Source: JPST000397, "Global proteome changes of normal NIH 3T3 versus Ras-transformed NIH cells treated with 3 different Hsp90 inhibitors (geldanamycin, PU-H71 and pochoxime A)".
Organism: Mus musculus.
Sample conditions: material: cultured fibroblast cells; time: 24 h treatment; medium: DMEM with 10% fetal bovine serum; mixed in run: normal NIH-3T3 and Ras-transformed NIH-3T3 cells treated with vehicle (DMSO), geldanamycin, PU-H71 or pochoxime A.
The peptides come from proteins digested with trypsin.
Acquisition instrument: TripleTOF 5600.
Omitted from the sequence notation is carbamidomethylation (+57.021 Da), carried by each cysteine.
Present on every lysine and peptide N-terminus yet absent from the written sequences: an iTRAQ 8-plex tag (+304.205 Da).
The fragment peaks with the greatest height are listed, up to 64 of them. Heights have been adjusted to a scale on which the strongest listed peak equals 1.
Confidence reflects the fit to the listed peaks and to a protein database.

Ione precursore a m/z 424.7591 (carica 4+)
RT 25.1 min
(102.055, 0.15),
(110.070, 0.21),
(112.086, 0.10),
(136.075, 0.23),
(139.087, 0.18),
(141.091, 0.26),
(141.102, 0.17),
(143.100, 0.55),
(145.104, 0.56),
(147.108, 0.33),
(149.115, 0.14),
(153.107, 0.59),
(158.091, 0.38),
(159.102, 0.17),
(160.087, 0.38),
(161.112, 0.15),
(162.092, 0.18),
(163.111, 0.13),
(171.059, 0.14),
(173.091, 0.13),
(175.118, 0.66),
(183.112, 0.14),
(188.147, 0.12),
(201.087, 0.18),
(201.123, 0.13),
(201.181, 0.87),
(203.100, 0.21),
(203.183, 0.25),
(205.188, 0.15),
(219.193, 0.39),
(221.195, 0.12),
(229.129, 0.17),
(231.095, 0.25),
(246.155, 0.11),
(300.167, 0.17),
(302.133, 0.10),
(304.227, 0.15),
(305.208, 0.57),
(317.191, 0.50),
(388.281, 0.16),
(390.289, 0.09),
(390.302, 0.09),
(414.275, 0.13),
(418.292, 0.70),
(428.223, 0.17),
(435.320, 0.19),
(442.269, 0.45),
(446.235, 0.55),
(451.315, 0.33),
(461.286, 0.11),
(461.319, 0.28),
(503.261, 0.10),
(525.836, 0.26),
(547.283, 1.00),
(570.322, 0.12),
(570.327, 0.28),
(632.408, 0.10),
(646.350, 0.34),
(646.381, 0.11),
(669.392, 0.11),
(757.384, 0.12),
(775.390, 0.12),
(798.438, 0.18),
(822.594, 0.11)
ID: LKAEVTEAAR
Reliability: high
Mods: only the fixed ones
Chemical formula: C60[13C]14H130N20[15N]2O22
Mass error: -4.0 ppm
Protein: Plectin (Plec, Q9QXS1)
Taxon: Mus musculus
Peaks accounted for:
(102.055, 0.15) = imm(E),
(110.070, 0.21) = unassigned,
(112.086, 0.10) = imm(R-NH3),
(136.075, 0.23) = unassigned,
(139.087, 0.18) = unassigned,
(141.091, 0.26) = unassigned,
(141.102, 0.17) = unassigned,
(143.100, 0.55) = unassigned,
(145.104, 0.56) = unassigned,
(147.108, 0.33) = unassigned,
(149.115, 0.14) = unassigned,
(153.107, 0.59) = unassigned,
(158.091, 0.38) = y1-NH3,
(159.102, 0.17) = y3^2+,
(160.087, 0.38) = unassigned,
(161.112, 0.15) = unassigned,
(162.092, 0.18) = unassigned,
(163.111, 0.13) = unassigned,
(171.059, 0.14) = unassigned,
(173.091, 0.13) = unassigned,
(175.118, 0.66) = y1,
(183.112, 0.14) = unassigned,
(188.147, 0.12) = unassigned,
(201.087, 0.18) = unassigned,
(201.123, 0.13) = unassigned,
(201.181, 0.87) = unassigned,
(203.100, 0.21) = unassigned,
(203.183, 0.25) = unassigned,
(205.188, 0.15) = unassigned,
(219.193, 0.39) = unassigned,
(221.195, 0.12) = unassigned,
(229.129, 0.17) = y2-NH3,
(231.095, 0.25) = unassigned,
(246.155, 0.11) = y2,
(300.167, 0.17) = y3-NH3,
(302.133, 0.10) = int(TEA),
(304.227, 0.15) = unassigned,
(305.208, 0.57) = tag ion,
(317.191, 0.50) = y3,
(388.281, 0.16) = unassigned,
(390.289, 0.09) = unassigned,
(390.302, 0.09) = a1,
(414.275, 0.13) = unassigned,
(418.292, 0.70) = b1,
(428.223, 0.17) = y4-H2O,
(435.320, 0.19) = unassigned,
(442.269, 0.45) = unassigned,
(446.235, 0.55) = y4,
(451.315, 0.33) = unassigned,
(461.286, 0.11) = unassigned,
(461.319, 0.28) = b3^2+,
(503.261, 0.10) = unassigned,
(525.836, 0.26) = b4^2+,
(547.283, 1.00) = y5,
(570.322, 0.12) = unassigned,
(570.327, 0.28) = unassigned,
(632.408, 0.10) = unassigned,
(646.350, 0.34) = y6,
(646.381, 0.11) = unassigned,
(669.392, 0.11) = unassigned,
(757.384, 0.12) = y7-H2O,
(775.390, 0.12) = y7,
(798.438, 0.18) = unassigned,
(822.594, 0.11) = a2